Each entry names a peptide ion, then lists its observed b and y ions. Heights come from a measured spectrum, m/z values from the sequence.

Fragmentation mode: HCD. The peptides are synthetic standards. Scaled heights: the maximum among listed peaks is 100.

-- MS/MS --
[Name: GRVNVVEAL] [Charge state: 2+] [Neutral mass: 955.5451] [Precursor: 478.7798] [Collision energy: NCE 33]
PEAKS
peak_mz=132.102 rel=42 label=y1
peak_mz=203.139 rel=29 label=y2
peak_mz=214.124 rel=1 label=b4^2
peak_mz=214.130 rel=1 label=b2
peak_mz=263.658 rel=3 label=b5^2
peak_mz=313.193 rel=6 label=b6^2
peak_mz=313.198 rel=6 label=b3
peak_mz=332.182 rel=1 label=y3
peak_mz=377.714 rel=1 label=b7^2
peak_mz=427.241 rel=8 label=b4
peak_mz=431.250 rel=1 label=y4
peak_mz=526.310 rel=58 label=b5
peak_mz=625.378 rel=36 label=b6
peak_mz=754.421 rel=100 label=b7
peak_mz=825.458 rel=27 label=b8

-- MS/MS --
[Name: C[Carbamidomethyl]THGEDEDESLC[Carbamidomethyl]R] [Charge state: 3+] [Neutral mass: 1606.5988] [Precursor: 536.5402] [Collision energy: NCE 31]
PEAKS
peak_mz=175.119 rel=32 label=y1
peak_mz=335.150 rel=42 label=y2
peak_mz=350.621 rel=10 label=b6^2
peak_mz=399.145 rel=8 label=b3
peak_mz=415.143 rel=9 label=b7^2
peak_mz=448.234 rel=50 label=y3
peak_mz=456.166 rel=9 label=b4
peak_mz=472.656 rel=28 label=b8^2
peak_mz=535.266 rel=100 label=y4
peak_mz=585.209 rel=10 label=b5
peak_mz=664.308 rel=30 label=y5
peak_mz=700.236 rel=19 label=b6
peak_mz=779.335 rel=27 label=y6
peak_mz=829.278 rel=15 label=b7
peak_mz=944.305 rel=24 label=b8

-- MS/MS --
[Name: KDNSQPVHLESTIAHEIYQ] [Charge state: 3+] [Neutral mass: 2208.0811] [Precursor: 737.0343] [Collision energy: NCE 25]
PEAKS
peak_mz=147.076 rel=71 label=y1
peak_mz=244.129 rel=4 label=b2
peak_mz=310.140 rel=87 label=y2
peak_mz=423.224 rel=7 label=y3
peak_mz=453.725 rel=31 label=b8^2
peak_mz=510.267 rel=22 label=b9^2
peak_mz=552.266 rel=5 label=y4
peak_mz=573.263 rel=6 label=b5
peak_mz=574.788 rel=20 label=b10^2
peak_mz=618.304 rel=8 label=b11^2
peak_mz=668.828 rel=9 label=b12^2
peak_mz=689.325 rel=6 label=y5
peak_mz=720.859 rel=9 label=y12^2
peak_mz=725.370 rel=13 label=b13^2
peak_mz=760.362 rel=6 label=y6
peak_mz=760.889 rel=17 label=b14^2
peak_mz=769.384 rel=14 label=b7
peak_mz=770.394 rel=4 label=y13^2
peak_mz=818.920 rel=9 label=y14^2
peak_mz=829.418 rel=18 label=b15^2
peak_mz=893.940 rel=48 label=b16^2
peak_mz=906.443 rel=6 label=b8
peak_mz=950.482 rel=100 label=b17^2
peak_mz=983.487 rel=7 label=y17^2
peak_mz=1032.013 rel=52 label=b18^2
peak_mz=1041.000 rel=15 label=y18^2
peak_mz=1061.526 rel=5 label=y9
peak_mz=1190.569 rel=7 label=y10
peak_mz=1303.653 rel=5 label=y11

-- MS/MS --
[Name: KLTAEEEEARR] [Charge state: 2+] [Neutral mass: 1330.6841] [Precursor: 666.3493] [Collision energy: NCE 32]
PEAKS
peak_mz=175.119 rel=100 label=y1
peak_mz=402.257 rel=17 label=y3
peak_mz=531.300 rel=19 label=y4
peak_mz=545.760 rel=83 label=y9^2
peak_mz=602.302 rel=22 label=y10^2
peak_mz=789.385 rel=22 label=y6
peak_mz=930.441 rel=17 label=b8
peak_mz=989.465 rel=24 label=y8
peak_mz=1090.512 rel=41 label=y9
peak_mz=1157.580 rel=57 label=b10

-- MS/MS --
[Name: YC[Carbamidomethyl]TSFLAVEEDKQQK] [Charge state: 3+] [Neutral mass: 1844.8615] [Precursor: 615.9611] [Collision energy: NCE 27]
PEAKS
peak_mz=147.113 rel=19 label=y1
peak_mz=275.171 rel=6 label=y2
peak_mz=324.101 rel=42 label=b2
peak_mz=502.256 rel=26 label=y8^2
peak_mz=537.775 rel=19 label=y9^2
peak_mz=594.317 rel=8 label=y10^2
peak_mz=667.851 rel=12 label=y11^2
peak_mz=711.367 rel=32 label=y12^2
peak_mz=761.891 rel=100 label=y13^2
peak_mz=772.333 rel=28 label=b6
peak_mz=775.394 rel=12 label=y6
peak_mz=841.906 rel=24 label=y14^2
peak_mz=904.437 rel=16 label=y7
peak_mz=1003.505 rel=13 label=y8
peak_mz=1074.543 rel=13 label=y9

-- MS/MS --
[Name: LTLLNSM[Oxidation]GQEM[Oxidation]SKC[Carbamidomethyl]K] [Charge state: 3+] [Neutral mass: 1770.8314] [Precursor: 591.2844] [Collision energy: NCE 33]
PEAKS
peak_mz=147.113 rel=29 label=y1
peak_mz=215.139 rel=84 label=b2
peak_mz=307.143 rel=42 label=y2
peak_mz=328.223 rel=13 label=b3
peak_mz=435.238 rel=8 label=y3
peak_mz=492.218 rel=11 label=y8^2
peak_mz=522.270 rel=18 label=y4
peak_mz=565.736 rel=18 label=y9^2
peak_mz=609.252 rel=52 label=y10^2
peak_mz=666.273 rel=100 label=y11^2
peak_mz=669.306 rel=17 label=y5
peak_mz=722.815 rel=82 label=y12^2
peak_mz=779.357 rel=63 label=y13^2
peak_mz=829.881 rel=32 label=y14^2
peak_mz=926.407 rel=5 label=y7
peak_mz=983.428 rel=34 label=y8
peak_mz=1130.464 rel=5 label=y9
peak_mz=1217.496 rel=14 label=y10
peak_mz=1331.539 rel=10 label=y11

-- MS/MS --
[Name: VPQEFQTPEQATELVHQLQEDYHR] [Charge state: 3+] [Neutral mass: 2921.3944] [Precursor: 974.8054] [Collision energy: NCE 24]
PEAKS
peak_mz=175.119 rel=14 label=y1
peak_mz=197.128 rel=16 label=b2
peak_mz=312.178 rel=5 label=y2
peak_mz=325.187 rel=12 label=b3
peak_mz=454.230 rel=34 label=b4
peak_mz=475.241 rel=26 label=y3
peak_mz=544.760 rel=1 label=y8^2
peak_mz=590.268 rel=10 label=y4
peak_mz=601.298 rel=22 label=b5
peak_mz=613.289 rel=29 label=y9^2
peak_mz=662.823 rel=7 label=y10^2
peak_mz=719.311 rel=6 label=y5
peak_mz=719.365 rel=4 label=y11^2
peak_mz=729.357 rel=25 label=b6
peak_mz=783.887 rel=1 label=y12^2
peak_mz=830.404 rel=26 label=b7
peak_mz=834.410 rel=6 label=y13^2
peak_mz=847.369 rel=12 label=y6
peak_mz=869.929 rel=5 label=y14^2
peak_mz=917.952 rel=12 label=b16^2
peak_mz=927.457 rel=3 label=b8
peak_mz=933.958 rel=6 label=y15^2
peak_mz=960.453 rel=30 label=y7
peak_mz=981.981 rel=15 label=b17^2
peak_mz=998.480 rel=3 label=y16^2
peak_mz=1038.523 rel=11 label=b18^2
peak_mz=1047.006 rel=100 label=y17^2
peak_mz=1056.500 rel=2 label=b9
peak_mz=1088.512 rel=17 label=y8
peak_mz=1097.530 rel=52 label=y18^2
peak_mz=1102.553 rel=1 label=b19^2
peak_mz=1161.559 rel=29 label=y19^2
peak_mz=1167.074 rel=4 label=b20^2
peak_mz=1184.558 rel=2 label=b10
peak_mz=1224.588 rel=10 label=b21^2
peak_mz=1225.571 rel=26 label=y9
peak_mz=1235.093 rel=38 label=y20^2
peak_mz=1255.595 rel=2 label=b11
peak_mz=1299.615 rel=25 label=y21^2
peak_mz=1306.119 rel=2 label=b22^2
peak_mz=1324.639 rel=5 label=y10
peak_mz=1363.644 rel=18 label=y22^2
peak_mz=1374.649 rel=5 label=b23^2
peak_mz=1437.723 rel=2 label=y11
peak_mz=1485.686 rel=2 label=b13
peak_mz=1566.766 rel=1 label=y12
peak_mz=1598.770 rel=2 label=b14
peak_mz=1697.838 rel=3 label=b15
peak_mz=1738.851 rel=1 label=y14

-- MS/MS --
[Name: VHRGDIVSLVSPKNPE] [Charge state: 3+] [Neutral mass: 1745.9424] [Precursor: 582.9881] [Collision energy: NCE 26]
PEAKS
peak_mz=148.060 rel=100 label=y1
peak_mz=245.113 rel=61 label=y2
peak_mz=283.146 rel=7 label=b5^2
peak_mz=292.656 rel=23 label=y5^2
peak_mz=336.172 rel=8 label=y6^2
peak_mz=339.688 rel=17 label=b6^2
peak_mz=359.156 rel=11 label=y3
peak_mz=385.706 rel=7 label=y7^2
peak_mz=389.222 rel=35 label=b7^2
peak_mz=432.738 rel=79 label=b8^2
peak_mz=487.251 rel=18 label=y4
peak_mz=489.280 rel=86 label=b9^2
peak_mz=538.814 rel=46 label=b10^2
peak_mz=565.284 rel=36 label=b5
peak_mz=582.330 rel=28 label=b11^2
peak_mz=584.304 rel=94 label=y5
peak_mz=671.336 rel=96 label=y6
peak_mz=678.368 rel=31 label=b6
peak_mz=694.904 rel=7 label=b13^2
peak_mz=751.926 rel=61 label=b14^2
peak_mz=770.404 rel=45 label=y7
peak_mz=777.437 rel=26 label=b7
peak_mz=864.469 rel=28 label=b8
peak_mz=970.520 rel=16 label=y9
peak_mz=977.553 rel=42 label=b9
peak_mz=1076.621 rel=16 label=b10
peak_mz=1163.653 rel=10 label=b11

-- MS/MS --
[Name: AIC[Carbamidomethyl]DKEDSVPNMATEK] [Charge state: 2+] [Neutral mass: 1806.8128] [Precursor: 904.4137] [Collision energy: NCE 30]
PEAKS
peak_mz=147.113 rel=7 label=y1
peak_mz=185.128 rel=8 label=b2
peak_mz=276.155 rel=9 label=y2
peak_mz=345.159 rel=8 label=b3
peak_mz=377.203 rel=20 label=y3
peak_mz=448.240 rel=13 label=y4
peak_mz=460.186 rel=9 label=b4
peak_mz=460.195 rel=9 label=b8^2
peak_mz=579.281 rel=7 label=y5
peak_mz=588.281 rel=3 label=b5
peak_mz=674.824 rel=16 label=y12^2
peak_mz=693.324 rel=3 label=y6
peak_mz=717.324 rel=13 label=b6
peak_mz=732.338 rel=7 label=y13^2
peak_mz=790.376 rel=100 label=y7
peak_mz=812.353 rel=56 label=y14^2
peak_mz=832.351 rel=13 label=b7
peak_mz=868.895 rel=3 label=y15^2
peak_mz=889.445 rel=12 label=y8
peak_mz=919.383 rel=3 label=b8
peak_mz=976.477 rel=19 label=y9
peak_mz=1018.451 rel=34 label=b9
peak_mz=1091.504 rel=20 label=y10
peak_mz=1220.546 rel=26 label=y11
peak_mz=1229.547 rel=2 label=b11
peak_mz=1348.641 rel=9 label=y12
peak_mz=1431.624 rel=2 label=b13
peak_mz=1463.668 rel=12 label=y13
peak_mz=1623.699 rel=6 label=y14

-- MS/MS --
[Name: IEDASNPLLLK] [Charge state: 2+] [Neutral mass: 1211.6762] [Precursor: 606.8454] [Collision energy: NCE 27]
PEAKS
peak_mz=147.113 rel=5 label=y1
peak_mz=243.134 rel=49 label=b2
peak_mz=260.197 rel=8 label=y2
peak_mz=358.161 rel=15 label=b3
peak_mz=373.281 rel=5 label=y3
peak_mz=428.269 rel=1 label=y8^2
peak_mz=429.198 rel=4 label=b4
peak_mz=485.782 rel=1 label=y9^2
peak_mz=486.365 rel=1 label=y4
peak_mz=516.230 rel=1 label=b5
peak_mz=550.303 rel=2 label=y10^2
peak_mz=583.418 rel=17 label=y5
peak_mz=630.273 rel=2 label=b6
peak_mz=697.461 rel=9 label=y6
peak_mz=727.326 rel=1 label=b7
peak_mz=784.493 rel=22 label=y7
peak_mz=840.410 rel=2 label=b8
peak_mz=855.530 rel=17 label=y8
peak_mz=970.557 rel=100 label=y9
peak_mz=1066.578 rel=1 label=b10
peak_mz=1099.599 rel=27 label=y10

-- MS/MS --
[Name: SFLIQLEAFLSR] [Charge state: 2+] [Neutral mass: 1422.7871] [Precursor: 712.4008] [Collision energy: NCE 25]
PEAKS
peak_mz=175.119 rel=11 label=y1
peak_mz=235.108 rel=54 label=b2
peak_mz=262.151 rel=31 label=y2
peak_mz=348.192 rel=100 label=b3
peak_mz=375.235 rel=10 label=y3
peak_mz=461.276 rel=25 label=b4
peak_mz=522.303 rel=18 label=y4
peak_mz=589.334 rel=12 label=b5
peak_mz=593.341 rel=29 label=y5
peak_mz=595.351 rel=11 label=y10^2
peak_mz=668.885 rel=7 label=y11^2
peak_mz=702.419 rel=7 label=b6
peak_mz=722.383 rel=48 label=y6
peak_mz=835.467 rel=69 label=y7
peak_mz=902.498 rel=7 label=b8
peak_mz=963.526 rel=87 label=y8
peak_mz=1076.610 rel=43 label=y9
peak_mz=1189.694 rel=16 label=y10

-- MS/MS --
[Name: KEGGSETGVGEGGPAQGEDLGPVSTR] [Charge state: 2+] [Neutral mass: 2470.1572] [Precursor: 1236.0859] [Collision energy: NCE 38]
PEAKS
peak_mz=175.119 rel=19 label=y1
peak_mz=258.145 rel=6 label=b2
peak_mz=276.167 rel=9 label=y2
peak_mz=315.166 rel=7 label=b3
peak_mz=363.199 rel=21 label=y3
peak_mz=372.188 rel=5 label=b4
peak_mz=459.220 rel=5 label=b5
peak_mz=462.267 rel=3 label=y4
peak_mz=559.320 rel=22 label=y5
peak_mz=588.262 rel=12 label=b6
peak_mz=616.341 rel=37 label=y6
peak_mz=663.836 rel=1 label=y13^2
peak_mz=689.310 rel=6 label=b7
peak_mz=729.425 rel=100 label=y7
peak_mz=746.332 rel=7 label=b8
peak_mz=844.452 rel=18 label=y8
peak_mz=845.400 rel=13 label=b9
peak_mz=902.421 rel=3 label=b10
peak_mz=973.495 rel=4 label=y9
peak_mz=1030.516 rel=24 label=y10
peak_mz=1088.485 rel=1 label=b12
peak_mz=1145.507 rel=3 label=b13
peak_mz=1158.575 rel=7 label=y11
peak_mz=1229.612 rel=3 label=y12
peak_mz=1313.597 rel=2 label=b15
peak_mz=1326.665 rel=17 label=y13
peak_mz=1383.686 rel=11 label=y14
peak_mz=1440.708 rel=28 label=y15
peak_mz=1569.750 rel=5 label=y16
peak_mz=1626.772 rel=24 label=y17
peak_mz=1725.840 rel=4 label=y18
peak_mz=1742.746 rel=1 label=b19
peak_mz=1782.862 rel=7 label=y19

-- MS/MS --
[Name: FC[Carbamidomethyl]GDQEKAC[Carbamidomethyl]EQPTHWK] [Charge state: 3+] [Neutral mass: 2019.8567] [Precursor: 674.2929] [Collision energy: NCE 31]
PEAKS
peak_mz=147.113 rel=8 label=y1
peak_mz=308.106 rel=22 label=b2
peak_mz=333.192 rel=15 label=y2
peak_mz=334.679 rel=2 label=y5^2
peak_mz=365.128 rel=2 label=b3
peak_mz=470.251 rel=5 label=y3
peak_mz=480.155 rel=2 label=b4
peak_mz=543.245 rel=2 label=y8^2
peak_mz=578.764 rel=1 label=y9^2
peak_mz=642.811 rel=8 label=y10^2
peak_mz=668.352 rel=31 label=y5
peak_mz=707.333 rel=5 label=y11^2
peak_mz=771.362 rel=8 label=y12^2
peak_mz=828.875 rel=5 label=y13^2
peak_mz=844.843 rel=2 label=b14^2
peak_mz=857.386 rel=100 label=y14^2
peak_mz=925.453 rel=6 label=y7
peak_mz=937.401 rel=39 label=y15^2
peak_mz=937.883 rel=34 label=b15^2
peak_mz=1085.483 rel=9 label=y8
peak_mz=1156.520 rel=8 label=y9